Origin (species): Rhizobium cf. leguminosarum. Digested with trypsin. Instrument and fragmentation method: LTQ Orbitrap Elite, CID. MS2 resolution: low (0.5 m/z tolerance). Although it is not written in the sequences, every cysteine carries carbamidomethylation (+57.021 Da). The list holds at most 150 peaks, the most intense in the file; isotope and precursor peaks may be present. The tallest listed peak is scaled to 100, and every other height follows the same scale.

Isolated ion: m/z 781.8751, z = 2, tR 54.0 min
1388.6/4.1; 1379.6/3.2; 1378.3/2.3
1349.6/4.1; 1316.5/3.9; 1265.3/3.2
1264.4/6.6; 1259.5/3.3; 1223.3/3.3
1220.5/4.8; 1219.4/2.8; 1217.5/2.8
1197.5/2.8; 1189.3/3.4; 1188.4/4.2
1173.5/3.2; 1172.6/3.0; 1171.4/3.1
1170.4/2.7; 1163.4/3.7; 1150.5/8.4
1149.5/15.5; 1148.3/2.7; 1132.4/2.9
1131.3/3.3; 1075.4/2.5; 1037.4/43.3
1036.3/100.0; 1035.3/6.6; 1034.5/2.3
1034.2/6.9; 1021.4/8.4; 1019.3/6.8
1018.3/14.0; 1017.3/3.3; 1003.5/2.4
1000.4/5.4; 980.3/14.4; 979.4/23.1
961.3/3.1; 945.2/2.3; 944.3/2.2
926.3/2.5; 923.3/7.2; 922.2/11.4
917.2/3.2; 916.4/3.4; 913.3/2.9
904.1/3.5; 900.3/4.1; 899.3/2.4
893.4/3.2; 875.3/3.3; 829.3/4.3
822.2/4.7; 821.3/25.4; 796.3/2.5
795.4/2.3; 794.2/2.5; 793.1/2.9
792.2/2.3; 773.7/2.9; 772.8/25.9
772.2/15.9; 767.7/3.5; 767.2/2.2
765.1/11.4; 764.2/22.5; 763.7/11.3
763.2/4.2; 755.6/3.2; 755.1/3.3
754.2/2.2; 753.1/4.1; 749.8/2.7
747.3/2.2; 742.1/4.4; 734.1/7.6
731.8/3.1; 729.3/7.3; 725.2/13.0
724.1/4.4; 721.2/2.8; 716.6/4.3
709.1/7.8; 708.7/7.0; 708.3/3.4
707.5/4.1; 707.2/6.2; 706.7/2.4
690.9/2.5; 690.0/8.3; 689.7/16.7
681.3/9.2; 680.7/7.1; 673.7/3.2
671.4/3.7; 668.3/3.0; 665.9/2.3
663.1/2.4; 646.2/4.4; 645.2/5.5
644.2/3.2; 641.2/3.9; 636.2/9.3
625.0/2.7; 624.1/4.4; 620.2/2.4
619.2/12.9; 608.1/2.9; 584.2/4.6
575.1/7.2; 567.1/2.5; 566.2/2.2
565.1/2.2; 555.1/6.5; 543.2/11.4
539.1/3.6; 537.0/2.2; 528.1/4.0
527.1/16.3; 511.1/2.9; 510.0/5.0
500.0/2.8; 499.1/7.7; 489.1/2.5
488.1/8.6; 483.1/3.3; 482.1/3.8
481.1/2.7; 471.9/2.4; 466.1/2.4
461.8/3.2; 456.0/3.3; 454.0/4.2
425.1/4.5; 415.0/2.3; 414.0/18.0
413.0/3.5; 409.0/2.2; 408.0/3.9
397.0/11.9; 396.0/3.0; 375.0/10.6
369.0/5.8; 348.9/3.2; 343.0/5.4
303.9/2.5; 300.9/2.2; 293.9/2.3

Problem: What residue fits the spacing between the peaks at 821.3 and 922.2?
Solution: Peak-to-peak difference 100.9; matches threonine (T), residue mass 101.0.

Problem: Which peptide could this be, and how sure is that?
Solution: IANDLGGTSDMLAER
Confidence in the match: 99%

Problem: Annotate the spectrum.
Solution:
  303.9 y2
  375.0 y3
  488.1 y4
  619.2 y5
  734.1 y6
  821.3 y7
  922.2 y8
  979.4 y9
  1036.3 y10
  1149.5 y11
  1264.4 y12
  689.7 y13^2
  414.0 b4
  527.1 b5
  584.2 b6
  641.2 b7
  742.1 b8
  829.3 b9
  944.3 b10
  1075.4 b11
  1188.4 b12
  1259.5 b13
  961.3 y9-H2O
  1018.3 y10-H2O
  396.0 b4-H2O
  397.0 b4-NH3
  567.1 b6-NH3
  926.3 b10-H2O
  1171.4 b12-NH3
  499.1 a5
  725.2 b8-NH3 or y14^2
  772.8 parent-H2O^2
  415.0 b4 iso1
  489.1 y4 iso1
  528.1 b5 iso1
  620.2 y5 iso1
  822.2 y7 iso1
  923.3 y8 iso1
  980.3 y9 iso1
  1037.4 y10 iso1
  1150.5 y11 iso1
  1189.3 b12 iso1
  1265.3 y12 iso1

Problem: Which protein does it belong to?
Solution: DUF2333 family protein (A4U53_02520, A0A179BS45, Rhizobium leguminosarum), residues 256 to 270; number of other genes with the same peptide: 20.

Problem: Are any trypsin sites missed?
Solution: None.

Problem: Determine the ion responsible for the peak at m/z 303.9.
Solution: m/z 303.9 represents y2, namely the last 2 residues (ER), charge 1+.

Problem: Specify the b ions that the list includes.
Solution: b4, b5, b6, b7, b8, b9, b10, b11, b12 and b13.